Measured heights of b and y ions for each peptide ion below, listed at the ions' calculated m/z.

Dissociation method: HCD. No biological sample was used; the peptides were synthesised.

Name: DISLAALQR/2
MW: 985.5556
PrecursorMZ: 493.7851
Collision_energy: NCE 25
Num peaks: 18
175.119 4 y1
229.118 39 b2
279.672 1 y5^2+
303.178 6 y2
316.150 18 b3
336.214 2 y6^2+
379.730 6 y7^2+
416.262 12 y3
429.234 4 b4
436.272 1 y8^2+
487.299 33 y4
500.271 5 b5
558.336 68 y5
571.309 3 b6
671.420 21 y6
684.393 1 b7
758.452 100 y7
812.451 1 b8

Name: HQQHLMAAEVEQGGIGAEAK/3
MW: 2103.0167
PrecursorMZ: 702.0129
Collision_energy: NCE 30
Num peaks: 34
147.113 3 y1
218.150 3 y2
266.125 5 b2
322.667 10 b5^2+
347.193 1 y3
388.187 9 b6^2+
418.230 2 y4
423.706 17 b7^2+
459.224 16 b8^2+
475.251 8 y5
523.745 37 b9^2+
531.242 5 b4
573.280 7 b10^2+
588.335 1 y6
637.801 6 b11^2+
644.326 4 b5
645.357 4 y7
701.830 21 b12^2+
702.378 100 y8
730.341 1 b13^2+
730.856 1 y15^2+
758.852 3 b14^2+
775.367 4 b6
830.437 9 y9
846.404 3 b7
917.441 4 b8
959.479 12 y10
1046.484 7 b9
1058.548 6 y11
1145.552 3 b10
1187.590 3 y12
1258.627 1 y13
1274.595 1 b11
1329.664 1 y14

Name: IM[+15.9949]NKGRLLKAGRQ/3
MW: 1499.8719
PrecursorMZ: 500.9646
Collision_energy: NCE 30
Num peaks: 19
147.076 6 y1
261.127 8 b2
280.169 2 y5^2+
358.697 4 b6^2+
360.199 4 y3
375.170 2 b3
415.239 4 b7^2+
431.236 12 y4
471.781 6 b8^2+
499.815 26 y9^2+
535.829 6 b9^2+
559.331 12 y5
563.862 16 y10^2+
571.347 2 b10^2+
620.883 100 y11^2+
672.415 3 y6
694.401 34 y12^2+
785.499 2 y7
942.555 2 b8

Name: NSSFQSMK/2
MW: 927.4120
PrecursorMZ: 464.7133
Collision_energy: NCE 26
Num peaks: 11
147.113 19 y1
202.082 37 b2
278.153 8 y2
320.660 6 y5^2+
364.176 1 y6^2+
365.185 30 y3
407.692 2 y7^2+
493.244 21 y4
640.312 56 y5
727.344 100 y6
814.376 38 y7

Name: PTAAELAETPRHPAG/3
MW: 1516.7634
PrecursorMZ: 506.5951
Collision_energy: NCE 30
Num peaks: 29
147.076 4 y2
199.108 41 b2
244.129 100 y3
270.145 14 b3
317.675 10 y6^2+
341.182 9 b4
368.198 14 y7^2+
381.188 7 y4
432.720 6 y8^2+
468.238 15 y9^2+
470.225 27 b5
524.780 19 y10^2+
569.299 13 b11^2+
583.309 22 b6
589.302 20 y11^2+
624.820 32 y12^2+
634.342 76 y6
637.828 61 b12^2+
654.346 9 b7
660.339 60 y13^2+
686.354 5 b13^2+
710.863 56 y14^2+
735.390 38 y7
783.388 9 b8
864.432 40 y8
935.469 52 y9
1048.553 17 y10
1137.590 4 b11
1177.596 15 y11

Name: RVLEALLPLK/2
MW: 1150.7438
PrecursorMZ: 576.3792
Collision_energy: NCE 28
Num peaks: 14
147.113 15 y1
260.197 3 y2
341.716 2 b6^2+
357.250 60 y3
398.258 5 b7^2+
446.784 4 b8^2+
470.334 5 y4
498.303 3 b4
569.341 4 b5
654.455 3 y6
682.425 20 b6
795.509 100 b7
995.650 2 y9
1005.646 26 b9

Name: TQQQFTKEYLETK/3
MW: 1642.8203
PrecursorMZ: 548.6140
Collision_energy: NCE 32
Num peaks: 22
147.113 28 y1
230.114 66 b2
248.160 100 y2
358.172 5 b3
377.203 22 y3
455.748 16 y7^2+
486.231 6 b4
490.287 24 y4
506.271 22 y8^2+
579.806 32 y9^2+
633.299 4 b5
634.320 1 b10^2+
643.835 16 y10^2+
653.350 40 y5
707.864 41 y11^2+
771.894 13 y12^2+
782.393 54 y6
910.488 26 y7
991.484 5 b8
1011.536 24 y8
1158.604 31 y9
1286.663 5 y10

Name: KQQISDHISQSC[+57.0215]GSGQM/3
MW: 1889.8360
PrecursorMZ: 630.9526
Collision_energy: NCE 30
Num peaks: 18
150.058 100 y1
257.161 8 b2
278.117 15 y2
419.214 18 b7^2+
475.756 7 b8^2+
519.272 15 b9^2+
583.302 18 b10^2+
626.818 34 b11^2+
700.362 13 b6
706.833 20 b12^2+
735.344 41 b13^2+
778.860 56 b14^2+
807.370 39 b15^2+
817.849 11 y15^2+
837.421 19 b7
871.400 50 b16^2+
950.505 23 b8
1037.537 14 b9

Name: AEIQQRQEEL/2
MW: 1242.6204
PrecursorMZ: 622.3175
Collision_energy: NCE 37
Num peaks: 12
132.102 18 y1
201.087 100 b2
261.145 3 y2
314.171 9 b3
674.347 30 y5
726.389 13 b6
802.405 56 y6
854.448 7 b7
930.464 91 y7
983.490 18 b8
1043.548 55 y8
1112.533 7 b9

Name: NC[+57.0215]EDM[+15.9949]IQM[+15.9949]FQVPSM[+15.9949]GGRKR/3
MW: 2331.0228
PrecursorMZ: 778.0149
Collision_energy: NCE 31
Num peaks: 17
175.119 65 y1
275.081 92 b2
287.183 7 y5^2+
404.123 28 b3
452.743 100 y8^2+
502.277 30 y9^2+
519.150 19 b4
566.306 14 y10^2+
639.840 37 y11^2+
666.186 16 b5
713.358 56 y12^2+
777.387 48 y13^2+
807.425 16 y7
833.929 15 y14^2+
904.478 13 y8
964.961 18 y16^2+
1029.482 18 y17^2+

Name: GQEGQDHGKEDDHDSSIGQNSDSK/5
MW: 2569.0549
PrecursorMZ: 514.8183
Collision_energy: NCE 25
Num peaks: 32
147.113 4 y1
186.087 61 b2
218.606 3 y4^2+
234.145 42 y2
275.627 8 y5^2+
315.130 9 b3
339.656 7 y6^2+
349.172 22 y3
368.167 7 y7^2+
424.709 2 y8^2+
436.204 45 y4
478.527 2 b13^3+
516.870 4 b14^3+
533.731 1 b10^2+
545.224 2 y15^3+
545.880 11 b15^3+
550.247 100 y5
574.891 72 b16^3+
591.245 5 b11^2+
612.586 13 b17^3+
631.593 37 b18^3+
674.279 11 b19^3+
678.305 10 y6
712.293 4 b20^3+
735.327 23 y7
752.296 5 b7
752.811 2 y14^2+
817.332 6 y15^2+
818.317 3 b15^2+
861.833 29 b16^2+
918.375 9 b17^2+
946.886 8 b18^2+